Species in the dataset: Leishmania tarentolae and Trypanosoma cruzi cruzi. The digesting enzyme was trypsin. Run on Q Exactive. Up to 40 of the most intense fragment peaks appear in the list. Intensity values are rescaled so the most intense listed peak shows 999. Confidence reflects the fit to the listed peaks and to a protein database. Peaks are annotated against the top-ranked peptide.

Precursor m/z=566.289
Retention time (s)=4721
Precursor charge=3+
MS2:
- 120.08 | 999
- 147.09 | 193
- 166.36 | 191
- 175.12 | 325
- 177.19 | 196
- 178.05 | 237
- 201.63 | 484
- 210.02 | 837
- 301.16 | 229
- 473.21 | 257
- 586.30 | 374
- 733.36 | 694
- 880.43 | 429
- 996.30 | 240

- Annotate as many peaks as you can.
  175.12,y1 +R
201.63,y3^2+ +AR
301.16,b3 +SGR
473.21,b5 +GD
586.30,b6 +L
733.36,b7 +F
880.43,b8 +F
120.08,imm. F

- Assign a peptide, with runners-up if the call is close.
  SGRGDLFFVNSDARR (near certain)